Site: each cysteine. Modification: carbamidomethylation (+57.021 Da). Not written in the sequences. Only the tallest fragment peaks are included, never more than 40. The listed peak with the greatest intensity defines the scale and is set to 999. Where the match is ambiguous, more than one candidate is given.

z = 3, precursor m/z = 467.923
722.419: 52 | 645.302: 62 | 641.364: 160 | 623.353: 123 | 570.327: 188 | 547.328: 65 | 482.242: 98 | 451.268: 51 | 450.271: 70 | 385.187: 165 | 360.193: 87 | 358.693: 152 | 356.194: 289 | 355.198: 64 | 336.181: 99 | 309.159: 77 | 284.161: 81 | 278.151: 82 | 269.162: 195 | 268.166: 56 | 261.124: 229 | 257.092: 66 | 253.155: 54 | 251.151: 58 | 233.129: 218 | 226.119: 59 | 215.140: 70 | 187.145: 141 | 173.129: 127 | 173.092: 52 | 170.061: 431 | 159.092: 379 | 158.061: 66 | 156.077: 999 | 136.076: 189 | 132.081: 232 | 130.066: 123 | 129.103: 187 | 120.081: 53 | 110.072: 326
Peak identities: {"y1 +H": 156.077, "y2 +L": 269.162, "y3 +S": 356.194, "y5 +TL": 570.327, "y6 +A": 641.364, "y2-H2O": 251.151, "y4-H2O": 451.268, "y6-H2O": 623.353, "y7-H2O": 722.419, "b3-NH3": 385.187, "b4-NH3": 482.242, "b5-NH3": 645.302, "int(AT)": 173.092, "int(TL-CO)": 187.145, "int(TL)": 215.140, "int(PY-CO)": 233.129, "int(PY)": 261.124, "int(PYV)": 360.193, "H immonium": 110.072, "Y immonium": 136.076, "W immonium": 159.092}
Putative IDs: {"WSKPYVATLSLH": "90%"}
Modified residues: none; Chemical formula: C67H100N16O17; Calculated monoisotopic mass: 1400.7452 Da; Matched intensity: 66%; Bond coverage: 5 of 11; Precursor neutral mass: 1400.747 Da

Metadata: Taxonomy: Homo sapiens. The experiment used HCD for fragmentation.